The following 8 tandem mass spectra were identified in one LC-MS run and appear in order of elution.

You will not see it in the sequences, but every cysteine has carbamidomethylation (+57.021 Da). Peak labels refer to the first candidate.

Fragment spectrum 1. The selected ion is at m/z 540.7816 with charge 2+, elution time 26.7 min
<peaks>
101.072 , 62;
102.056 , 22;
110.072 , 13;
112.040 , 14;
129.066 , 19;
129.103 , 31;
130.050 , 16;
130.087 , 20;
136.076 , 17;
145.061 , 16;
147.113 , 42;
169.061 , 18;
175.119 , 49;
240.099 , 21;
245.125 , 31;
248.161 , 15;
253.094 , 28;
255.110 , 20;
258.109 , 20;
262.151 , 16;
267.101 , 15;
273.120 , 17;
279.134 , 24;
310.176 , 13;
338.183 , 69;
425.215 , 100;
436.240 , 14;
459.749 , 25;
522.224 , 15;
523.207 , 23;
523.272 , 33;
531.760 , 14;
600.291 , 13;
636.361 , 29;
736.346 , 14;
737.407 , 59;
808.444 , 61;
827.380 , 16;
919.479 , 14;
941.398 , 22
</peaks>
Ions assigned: [(147.113, "y1 +K"), (248.161, "y2 +T"), (436.240, "y4 +ST"), (523.272, "y5 +S"), (636.361, "y6 +L"), (737.407, "y7 +T"), (808.444, "y8 +A"), (145.061, "b2 +GS"), (273.120, "b3 +Q"), (129.103, "y1-H2O"), (130.087, "y1-NH3"), (919.479, "y9-NH3"), (459.749, "y9-H2O 2+"), (255.110, "b3-H2O"), (245.125, "a3"), (101.072, "immonium Q")]
Top candidate: GSQATLSSTTK
Match confidence: 0.99
Modified residues: none | Elemental formula: C43H77N13O19 | Error: +2.6 ppm

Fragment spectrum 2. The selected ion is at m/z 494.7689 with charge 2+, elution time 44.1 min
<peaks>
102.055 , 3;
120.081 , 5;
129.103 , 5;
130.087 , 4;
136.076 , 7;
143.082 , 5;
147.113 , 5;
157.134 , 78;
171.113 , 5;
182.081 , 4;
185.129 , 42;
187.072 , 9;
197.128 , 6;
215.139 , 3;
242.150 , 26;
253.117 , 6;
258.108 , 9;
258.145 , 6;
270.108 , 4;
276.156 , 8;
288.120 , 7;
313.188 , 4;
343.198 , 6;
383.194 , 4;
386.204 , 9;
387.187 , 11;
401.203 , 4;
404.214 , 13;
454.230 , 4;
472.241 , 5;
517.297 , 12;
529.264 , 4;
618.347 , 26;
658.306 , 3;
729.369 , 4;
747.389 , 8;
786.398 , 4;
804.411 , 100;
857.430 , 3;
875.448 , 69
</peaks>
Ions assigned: [(147.113, "y1 +K"), (276.156, "y2 +E"), (404.214, "y3 +Q"), (517.297, "y4 +L"), (618.347, "y5 +T"), (747.389, "y6 +E"), (804.411, "y7 +G"), (875.448, "y8 +A"), (185.129, "b2 +LA"), (242.150, "b3 +G"), (472.241, "b5 +ET"), (129.103, "y1-H2O"), (130.087, "y1-NH3"), (258.145, "y2-H2O"), (386.204, "y3-H2O"), (387.187, "y3-NH3"), (786.398, "y7-H2O"), (857.430, "y8-H2O"), (454.230, "b5-H2O"), (157.134, "a2"), (187.072, "int(GE)"), (197.128, "int(TL-H2O)"), (215.139, "int(TL)"), (258.108, "int(QE)"), (270.108, "int(GET-H2O)"), (288.120, "int(GET)"), (343.198, "int(TLQ)"), (401.203, "int(GETL)"), (102.055, "immonium E")]
Top candidate: LAGETLQEK
Match confidence: 0.99
Modified residues: none | Elemental formula: C42H73N11O16 | Error: -0.4 ppm | Protein's organism: Gallus gallus

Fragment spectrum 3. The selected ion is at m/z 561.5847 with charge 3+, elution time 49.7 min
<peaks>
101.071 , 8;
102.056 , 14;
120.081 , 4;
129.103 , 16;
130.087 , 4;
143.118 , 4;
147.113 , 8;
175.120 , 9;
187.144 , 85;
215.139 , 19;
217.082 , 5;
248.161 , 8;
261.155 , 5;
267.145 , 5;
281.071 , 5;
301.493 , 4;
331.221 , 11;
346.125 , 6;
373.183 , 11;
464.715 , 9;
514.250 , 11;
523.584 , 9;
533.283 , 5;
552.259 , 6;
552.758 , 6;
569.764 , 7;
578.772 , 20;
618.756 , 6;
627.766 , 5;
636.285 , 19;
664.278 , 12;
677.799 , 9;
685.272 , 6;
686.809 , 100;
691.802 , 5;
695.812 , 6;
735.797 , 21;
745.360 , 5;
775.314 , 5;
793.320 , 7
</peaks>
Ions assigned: [(147.113, "y1 +K"), (248.161, "y2 +T"), (664.278, "y6"), (793.320, "y7 +E"), (129.103, "y1-H2O"), (130.087, "y1-NH3"), (775.314, "y7-H2O"), (102.056, "immonium E"), (120.081, "immonium F")]
Top candidate: IKFENEEEGEDDTK
Match confidence: 0.90
Modified residues: none | Elemental formula: C70H107N17O31 | Error: +0.2 ppm | Protein's organism: Gallus gallus

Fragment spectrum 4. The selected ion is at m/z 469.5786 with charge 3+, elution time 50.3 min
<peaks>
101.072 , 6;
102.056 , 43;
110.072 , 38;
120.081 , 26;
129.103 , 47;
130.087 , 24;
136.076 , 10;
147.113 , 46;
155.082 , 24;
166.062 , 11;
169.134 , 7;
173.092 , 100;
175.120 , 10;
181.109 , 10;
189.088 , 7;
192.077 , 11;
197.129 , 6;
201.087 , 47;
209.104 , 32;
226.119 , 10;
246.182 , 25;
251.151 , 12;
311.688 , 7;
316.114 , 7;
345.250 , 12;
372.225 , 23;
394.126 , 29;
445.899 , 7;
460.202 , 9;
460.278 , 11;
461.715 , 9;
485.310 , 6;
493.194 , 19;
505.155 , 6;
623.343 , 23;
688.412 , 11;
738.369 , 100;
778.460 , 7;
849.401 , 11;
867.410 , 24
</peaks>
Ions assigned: [(147.113, "y1 +K"), (372.225, "y3 +PQ"), (485.310, "y4 +L"), (311.688, "y5 2+ +H"), (778.460, "y7 +GV"), (445.899, "y12 3+"), (209.104, "b2 +AH"), (461.715, "b9 2+"), (129.103, "y1-H2O"), (130.087, "y1-NH3"), (181.109, "a2"), (101.072, "immonium Q"), (110.072, "immonium H")]
Top candidate: AHSSM(ox)VGVHLPQK
Match confidence: 0.99
Modified residues: oxidation on M5 | Elemental formula: C60H99N19O18S | Error: +0.2 ppm

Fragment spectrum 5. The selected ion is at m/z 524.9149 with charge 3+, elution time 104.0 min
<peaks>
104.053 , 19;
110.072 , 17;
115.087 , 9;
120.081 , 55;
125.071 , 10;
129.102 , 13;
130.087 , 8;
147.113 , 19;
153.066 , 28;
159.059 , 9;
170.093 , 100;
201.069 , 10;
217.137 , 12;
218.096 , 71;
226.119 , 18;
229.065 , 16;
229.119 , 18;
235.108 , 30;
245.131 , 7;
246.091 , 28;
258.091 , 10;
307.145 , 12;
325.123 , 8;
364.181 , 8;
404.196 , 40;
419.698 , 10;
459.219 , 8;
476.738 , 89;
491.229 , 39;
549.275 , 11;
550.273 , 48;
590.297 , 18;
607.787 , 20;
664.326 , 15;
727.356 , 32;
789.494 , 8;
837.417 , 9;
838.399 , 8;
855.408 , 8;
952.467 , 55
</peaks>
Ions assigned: [(147.113, "y1 +K"), (307.145, "y2 +C"), (404.196, "y3 +P"), (491.229, "y4 +S"), (590.297, "y5 +V"), (727.356, "y6 +H"), (364.181, "y6 2+"), (855.408, "y7 +Q"), (952.467, "y8 +P"), (476.738, "y8 2+"), (550.273, "y9 2+ +F"), (607.787, "y10 2+ +D"), (664.326, "y11 2+ +L"), (246.091, "b2 +NM"), (129.102, "y1-H2O"), (130.087, "y1-NH3"), (419.698, "y7-NH3 2+"), (229.065, "b2-NH3"), (218.096, "a2"), (217.137, "int(ML-CO)"), (226.119, "int(PQ)"), (229.119, "int(LD)"), (245.131, "int(ML)"), (258.091, "int(PC)"), (549.275, "int(PQHVS)"), (104.053, "immonium M"), (110.072, "immonium H"), (120.081, "immonium F")]
Top candidate: NMLDFPQHVSPCK
Match confidence: 0.99
Modified residues: only the fixed ones | Elemental formula: C68H105N19O20S2 | Error: +0.3 ppm | Protein's organism: Gallus gallus

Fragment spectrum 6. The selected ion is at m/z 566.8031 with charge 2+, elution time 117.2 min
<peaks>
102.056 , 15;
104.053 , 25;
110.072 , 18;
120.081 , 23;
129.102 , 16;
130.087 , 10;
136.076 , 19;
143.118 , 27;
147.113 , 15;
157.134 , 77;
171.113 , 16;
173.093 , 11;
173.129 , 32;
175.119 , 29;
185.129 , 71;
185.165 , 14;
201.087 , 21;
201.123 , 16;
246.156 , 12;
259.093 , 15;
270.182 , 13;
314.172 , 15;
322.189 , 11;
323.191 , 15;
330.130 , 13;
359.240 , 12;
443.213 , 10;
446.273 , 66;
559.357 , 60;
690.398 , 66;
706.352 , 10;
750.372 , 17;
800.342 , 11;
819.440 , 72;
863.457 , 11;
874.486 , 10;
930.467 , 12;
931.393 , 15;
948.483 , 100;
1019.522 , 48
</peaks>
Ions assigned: [(175.119, "y1 +R"), (246.156, "y2 +A"), (359.240, "y3 +L"), (446.273, "y4 +S"), (559.357, "y5 +L"), (690.398, "y6 +M"), (819.440, "y7 +E"), (948.483, "y8 +E"), (1019.522, "y9 +A"), (185.129, "b2 +LA"), (314.172, "b3 +E"), (443.213, "b4 +E"), (930.467, "y8-H2O"), (157.134, "a2"), (173.093, "int(AE-CO)"), (173.129, "int(LS-CO)"), (201.087, "int(AE)"), (201.123, "int(LS)"), (259.093, "int(EE)"), (330.130, "int(AEE)"), (102.056, "immonium E"), (104.053, "immonium M")]
Top candidate: LAEEMLSLAR
Match confidence: 0.99
Modified residues: none | Elemental formula: C48H85N13O16S | Error: -3.7 ppm | Protein's organism: Gallus gallus

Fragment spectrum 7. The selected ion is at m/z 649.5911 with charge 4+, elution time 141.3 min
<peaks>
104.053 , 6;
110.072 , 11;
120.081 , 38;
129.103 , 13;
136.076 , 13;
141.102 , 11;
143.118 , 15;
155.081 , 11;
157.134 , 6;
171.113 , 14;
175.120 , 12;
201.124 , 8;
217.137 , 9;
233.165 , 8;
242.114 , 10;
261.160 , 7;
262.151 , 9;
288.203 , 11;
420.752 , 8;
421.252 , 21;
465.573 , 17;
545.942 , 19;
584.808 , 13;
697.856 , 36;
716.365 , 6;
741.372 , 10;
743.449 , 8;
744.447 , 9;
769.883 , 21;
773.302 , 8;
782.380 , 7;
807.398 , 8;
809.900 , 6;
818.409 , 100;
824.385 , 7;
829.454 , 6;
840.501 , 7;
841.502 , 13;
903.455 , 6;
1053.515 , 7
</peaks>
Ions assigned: [(175.120, "y1 +R"), (262.151, "y2 +S"), (584.808, "y10 2+"), (697.856, "y12 2+ +PE"), (465.573, "y12 3+"), (741.372, "y13 2+ +S"), (769.883, "y14 2+ +G"), (818.409, "y15 2+ +P"), (545.942, "y15 3+"), (903.455, "y17 2+ +GI"), (171.113, "b2 +AV"), (809.900, "y15-NH3 2+"), (829.454, "b8-H2O"), (143.118, "a2"), (155.081, "int(PG)"), (242.114, "int(PGS)"), (136.076, "immonium Y")]
Top candidate: AVEYLLTGIPGSPEAERPPVQESR
Match confidence: 0.90
Modified residues: none | Elemental formula: C114H183N31O38 | Error: +0.5 ppm | Protein's organism: Gallus gallus

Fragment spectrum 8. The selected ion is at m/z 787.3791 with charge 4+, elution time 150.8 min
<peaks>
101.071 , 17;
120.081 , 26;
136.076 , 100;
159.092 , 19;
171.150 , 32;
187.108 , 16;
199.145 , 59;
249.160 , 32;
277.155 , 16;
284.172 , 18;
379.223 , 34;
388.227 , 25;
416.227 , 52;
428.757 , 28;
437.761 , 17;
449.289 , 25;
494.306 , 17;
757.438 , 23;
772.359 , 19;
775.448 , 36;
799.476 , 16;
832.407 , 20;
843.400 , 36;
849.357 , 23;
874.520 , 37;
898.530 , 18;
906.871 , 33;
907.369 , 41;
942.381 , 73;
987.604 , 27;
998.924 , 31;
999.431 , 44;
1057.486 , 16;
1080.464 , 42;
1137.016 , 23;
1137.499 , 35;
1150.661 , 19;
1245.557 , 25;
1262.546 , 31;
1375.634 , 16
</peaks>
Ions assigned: [(284.172, "y2 +HK"), (849.357, "y14 2+"), (906.871, "y15 2+ +D"), (942.381, "y16 2+ +A"), (998.924, "y17 2+ +I"), (1080.464, "y18 2+ +Y"), (1137.016, "y19 2+ +L"), (449.289, "b4"), (775.448, "b7 +PQT"), (388.227, "b7 2+"), (874.520, "b8 +V"), (437.761, "b8 2+"), (987.604, "b9 +L"), (494.306, "b9 2+"), (1150.661, "b10 +Y"), (757.438, "b7-H2O"), (379.223, "b7-H2O 2+"), (428.757, "b8-H2O 2+"), (249.160, "int(LY-CO)"), (277.155, "int(LY)"), (101.071, "immonium Q"), (120.081, "immonium F"), (136.076, "immonium Y"), (907.369, "y15 2+ isotope"), (999.431, "y17 2+ isotope")]
Top candidate: VHVLPQTVLYIADAETFSGHEECHEHK
Match confidence: 0.90
Modified residues: only the fixed ones | Elemental formula: C139H208N38O44S | Error: -1.7 ppm

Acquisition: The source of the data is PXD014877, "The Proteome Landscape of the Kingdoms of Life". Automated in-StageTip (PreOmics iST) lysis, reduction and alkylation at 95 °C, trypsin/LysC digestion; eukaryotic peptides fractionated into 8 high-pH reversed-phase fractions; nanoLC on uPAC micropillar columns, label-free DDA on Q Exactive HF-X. Recorded for this sample: organism: Gallus gallus; fraction: high-pH fraction 7. Protease for the digest: trypsin. Fragmentation used: HCD.